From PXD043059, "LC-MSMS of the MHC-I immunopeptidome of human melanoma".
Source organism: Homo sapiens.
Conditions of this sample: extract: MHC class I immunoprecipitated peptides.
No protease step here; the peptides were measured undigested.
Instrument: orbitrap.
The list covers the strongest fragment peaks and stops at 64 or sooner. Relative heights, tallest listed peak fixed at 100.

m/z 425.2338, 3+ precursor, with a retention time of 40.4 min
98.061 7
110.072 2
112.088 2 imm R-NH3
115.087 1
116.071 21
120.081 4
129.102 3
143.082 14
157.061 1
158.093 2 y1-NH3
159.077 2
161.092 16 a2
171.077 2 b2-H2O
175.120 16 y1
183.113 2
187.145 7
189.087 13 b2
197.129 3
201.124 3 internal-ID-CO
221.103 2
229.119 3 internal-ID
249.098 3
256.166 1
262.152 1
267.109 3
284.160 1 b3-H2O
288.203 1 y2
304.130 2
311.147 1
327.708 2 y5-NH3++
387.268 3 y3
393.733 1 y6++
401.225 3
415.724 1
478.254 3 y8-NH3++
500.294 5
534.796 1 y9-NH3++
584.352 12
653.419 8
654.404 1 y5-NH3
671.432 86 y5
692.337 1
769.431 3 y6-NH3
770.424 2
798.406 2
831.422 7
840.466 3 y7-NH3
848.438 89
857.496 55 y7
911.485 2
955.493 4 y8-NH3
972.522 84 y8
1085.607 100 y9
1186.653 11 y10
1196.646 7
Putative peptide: STIDADQRVLR
Posterior probability: 0.99
Modifications: none | Monoisotopic mass: 1272.6786 Da | Precursor mass error: +0.8 ppm | Cleavages seen: 9 of 10 | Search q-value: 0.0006 | Organism: Homo sapiens | Observed mass: 1272.680 Da